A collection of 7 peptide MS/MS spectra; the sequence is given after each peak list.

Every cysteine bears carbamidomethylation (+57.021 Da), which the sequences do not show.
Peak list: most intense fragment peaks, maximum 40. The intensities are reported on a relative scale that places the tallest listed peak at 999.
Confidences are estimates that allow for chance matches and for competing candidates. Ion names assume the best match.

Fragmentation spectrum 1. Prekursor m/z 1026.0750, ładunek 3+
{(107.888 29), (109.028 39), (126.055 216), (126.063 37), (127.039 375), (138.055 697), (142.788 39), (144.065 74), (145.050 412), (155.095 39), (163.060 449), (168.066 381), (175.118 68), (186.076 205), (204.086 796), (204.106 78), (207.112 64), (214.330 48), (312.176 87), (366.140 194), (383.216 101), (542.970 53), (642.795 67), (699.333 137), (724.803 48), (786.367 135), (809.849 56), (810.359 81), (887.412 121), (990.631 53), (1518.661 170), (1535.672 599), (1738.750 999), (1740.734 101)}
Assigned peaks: 175.118: y1; 312.176: y2; 383.216: y3; 699.333: y6; 786.367: y7; 887.412: y8; 207.112: a2; 138.055: HexNAc fragment oxonium; 144.065: HexNAc fragment oxonium; 168.066: HexNAc-2H2O oxonium; 186.076: HexNAc-H2O oxonium; 204.086: HexNAc oxonium; 366.140: HexHexNAc oxonium; 1535.672: Y0; 1738.750: Y1
Suggested sequence: SFGGWN(+1540.53)TSGCVAHR
Certainty: 90%
Calculated mass: 3075.2021 Da
Cleavages seen: 6 of 13
Order not shown by the fragments: S1-N6, G9-V11

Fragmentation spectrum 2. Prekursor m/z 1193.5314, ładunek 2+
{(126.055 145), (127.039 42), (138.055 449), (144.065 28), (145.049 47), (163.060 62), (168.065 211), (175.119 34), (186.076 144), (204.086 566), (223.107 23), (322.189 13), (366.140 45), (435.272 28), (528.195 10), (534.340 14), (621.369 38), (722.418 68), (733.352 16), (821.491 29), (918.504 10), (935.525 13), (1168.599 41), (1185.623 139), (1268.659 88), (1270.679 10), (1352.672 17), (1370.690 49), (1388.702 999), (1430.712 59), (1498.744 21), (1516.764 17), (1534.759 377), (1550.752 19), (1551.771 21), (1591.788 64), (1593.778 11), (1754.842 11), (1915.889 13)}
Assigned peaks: 175.119: y1; 322.189: y2; 435.272: y3; 534.340: y4; 621.369: y5; 722.418: y6; 821.491: y7; 935.525: y8; 918.504: y8-NH3; 733.352: b7-H2O; 223.107: a2; 138.055: HexNAc fragment oxonium; 144.065: HexNAc fragment oxonium; 168.065: HexNAc-2H2O oxonium; 186.076: HexNAc-H2O oxonium; 204.086: HexNAc oxonium; 366.140: HexHexNAc oxonium; 528.195: Hex2HexNAc oxonium; 1185.623: Y0; 1388.702: Y1; 1534.759: Y1+Fuc; 1591.788: Y2; 1915.889: Y4
Suggested sequence: SYN(+1200.43)VTSVLFR
Certainty: 90%
Calculated mass: 2385.0469 Da
Cleavages seen: 8 of 9
Order not shown by the fragments: S1-Y2

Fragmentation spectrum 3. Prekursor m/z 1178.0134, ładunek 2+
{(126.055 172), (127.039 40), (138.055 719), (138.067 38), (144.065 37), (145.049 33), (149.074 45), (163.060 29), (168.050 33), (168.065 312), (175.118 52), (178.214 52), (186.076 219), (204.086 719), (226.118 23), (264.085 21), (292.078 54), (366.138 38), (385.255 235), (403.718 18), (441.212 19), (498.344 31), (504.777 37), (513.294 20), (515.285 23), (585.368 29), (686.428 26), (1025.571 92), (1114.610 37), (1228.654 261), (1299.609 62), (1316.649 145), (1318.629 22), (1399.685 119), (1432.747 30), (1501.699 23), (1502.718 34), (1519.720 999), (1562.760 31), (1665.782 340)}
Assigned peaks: 175.118: y1; 385.255: y3; 498.344: y4; 585.368: y5; 686.428: y6; 1025.571: y9; 513.294: y9²⁺; 292.078: b2; 504.777: y9-NH3²⁺; 264.085: a2; 138.055: HexNAc fragment oxonium; 144.065: HexNAc fragment oxonium; 168.065: HexNAc-2H2O oxonium; 186.076: HexNAc-H2O oxonium; 204.086: HexNAc oxonium; 366.138: HexHexNAc oxonium; 1316.649: Y0; 1519.720: Y1; 1665.782: Y1+Fuc; 226.118: int(PQ); 441.212: int(PQNT)
Suggested sequence: MCPQN(+1038.38)TSIPIR
Certainty: 90%
Calculated mass: 2354.0128 Da
Cleavages seen: 6 of 10
Order not shown by the fragments: M1-C2, P3-N5, P9-I10

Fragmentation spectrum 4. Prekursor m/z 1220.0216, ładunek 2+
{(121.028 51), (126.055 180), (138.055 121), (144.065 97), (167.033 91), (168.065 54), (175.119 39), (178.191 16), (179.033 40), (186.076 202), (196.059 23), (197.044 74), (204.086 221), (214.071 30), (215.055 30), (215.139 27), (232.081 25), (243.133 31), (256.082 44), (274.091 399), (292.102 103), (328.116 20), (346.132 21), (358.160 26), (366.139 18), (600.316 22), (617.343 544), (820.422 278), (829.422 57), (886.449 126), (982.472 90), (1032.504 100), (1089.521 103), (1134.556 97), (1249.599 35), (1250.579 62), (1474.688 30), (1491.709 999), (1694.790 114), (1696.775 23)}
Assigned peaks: 175.119: y1; 617.343: y5; 829.422: y7; 886.449: y8; 1134.556: y10; 1249.599: y11; 243.133: b2; 358.160: b3; 600.316: y5-NH3; 215.139: a2; 138.055: HexNAc fragment oxonium; 144.065: HexNAc fragment oxonium; 168.065: HexNAc-2H2O oxonium; 186.076: HexNAc-H2O oxonium; 204.086: HexNAc oxonium; 274.091: NeuAc-H2O oxonium; 292.102: NeuAc oxonium; 366.139: HexHexNAc oxonium; 1491.709: Y0; 1694.790: Y1
Suggested sequence: LEDTFGPDPTMIR + O-linked sugar of composition HexNAc1Hex1NeuAc2 (+947.323 Da) (site open)
Certainty: 90%

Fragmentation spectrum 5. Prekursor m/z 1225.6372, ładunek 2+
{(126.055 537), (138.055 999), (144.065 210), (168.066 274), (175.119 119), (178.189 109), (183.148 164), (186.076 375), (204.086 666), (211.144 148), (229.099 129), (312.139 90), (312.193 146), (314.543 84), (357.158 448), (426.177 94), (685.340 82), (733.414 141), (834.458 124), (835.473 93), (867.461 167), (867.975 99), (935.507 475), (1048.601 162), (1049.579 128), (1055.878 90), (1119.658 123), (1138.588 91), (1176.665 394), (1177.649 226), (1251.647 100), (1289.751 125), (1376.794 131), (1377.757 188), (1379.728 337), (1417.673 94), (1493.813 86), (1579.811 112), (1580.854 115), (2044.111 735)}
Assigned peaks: 175.119: y1; 733.414: y7; 834.458: y8; 935.507: y9; 1048.601: y10; 1119.658: y11; 1176.665: y12; 1289.751: y13; 1376.794: y14; 211.144: b2; 312.193: b3; 183.148: a2; 138.055: HexNAc fragment oxonium; 144.065: HexNAc fragment oxonium; 168.066: HexNAc-2H2O oxonium; 186.076: HexNAc-H2O oxonium; 204.086: HexNAc oxonium; 2044.111: Y0; 229.099: int(PM); 357.158: int(PMQ)
Suggested sequence: LPTPMQSLGAITTGTSTIVR + O-linked sugar of composition HexNAc2 (+406.159 Da) (site open)
Certainty: 90%

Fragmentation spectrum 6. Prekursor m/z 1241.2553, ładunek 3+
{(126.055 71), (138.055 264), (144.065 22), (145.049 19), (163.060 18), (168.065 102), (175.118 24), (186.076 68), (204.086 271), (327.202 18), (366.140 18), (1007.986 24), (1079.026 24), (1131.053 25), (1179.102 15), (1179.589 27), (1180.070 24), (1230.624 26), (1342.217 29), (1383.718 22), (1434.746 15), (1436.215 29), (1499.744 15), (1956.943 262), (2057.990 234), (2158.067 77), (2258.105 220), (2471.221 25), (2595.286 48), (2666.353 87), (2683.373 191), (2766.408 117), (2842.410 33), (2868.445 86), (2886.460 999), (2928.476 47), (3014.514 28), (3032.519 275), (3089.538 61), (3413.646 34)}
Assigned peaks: 175.118: y1; 1230.624: y11; 1956.943: y17; 2057.990: y18; 1079.026: y19²⁺; 2258.105: y20; 2471.221: y22; 327.202: b3; 138.055: HexNAc fragment oxonium; 144.065: HexNAc fragment oxonium; 168.065: HexNAc-2H2O oxonium; 186.076: HexNAc-H2O oxonium; 204.086: HexNAc oxonium; 366.140: HexHexNAc oxonium; 2683.373: Y0; 2886.460: Y1; 3032.519: Y1+Fuc; 3089.538: Y2; 3413.646: Y4
Suggested sequence: VLNVTVTPANQCRPNNVCTGVLTR with an N-glycan of composition HexNAc2Hex3Fuc1 (+1038.375 Da) (unlocalised)
Certainty: 90%

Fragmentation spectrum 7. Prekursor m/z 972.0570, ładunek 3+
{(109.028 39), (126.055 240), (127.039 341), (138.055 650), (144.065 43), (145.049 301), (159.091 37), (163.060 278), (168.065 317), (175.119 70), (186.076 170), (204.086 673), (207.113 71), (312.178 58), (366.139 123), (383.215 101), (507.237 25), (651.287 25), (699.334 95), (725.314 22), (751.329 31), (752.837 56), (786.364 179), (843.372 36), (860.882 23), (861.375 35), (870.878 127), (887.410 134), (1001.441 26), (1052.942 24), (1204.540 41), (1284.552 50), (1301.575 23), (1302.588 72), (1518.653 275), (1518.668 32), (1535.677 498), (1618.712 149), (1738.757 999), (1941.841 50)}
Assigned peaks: 175.119: y1; 312.178: y2; 383.215: y3; 699.334: y6; 786.364: y7; 887.410: y8; 1001.441: y9; 1301.575: y12; 651.287: y12²⁺; 1284.552: y12-NH3; 207.113: a2; 138.055: HexNAc fragment oxonium; 144.065: HexNAc fragment oxonium; 168.065: HexNAc-2H2O oxonium; 186.076: HexNAc-H2O oxonium; 204.086: HexNAc oxonium; 366.139: HexHexNAc oxonium; 1535.677: Y0; 1738.757: Y1; 1941.841: Y2; 159.091: immonium W
Suggested sequence: SFGGWN(+1378.48)TSGCVAHR
Certainty: 90%
Calculated mass: 2913.1492 Da
Cleavages seen: 8 of 13
Order not shown by the fragments: S1-F2, G3-W5, G9-V11

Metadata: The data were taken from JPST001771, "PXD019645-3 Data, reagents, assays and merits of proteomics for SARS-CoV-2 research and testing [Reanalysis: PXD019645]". Cell lysates digested, peptides fractionated into many fractions (possibly stable isotope labelled), analysed by LC-MS/MS on an Orbitrap Fusion Lumos; reanalysed with MaxQuant. Proteins were subjected to digestion with trypsin. The instrument in this experiment was Orbitrap Fusion Lumos.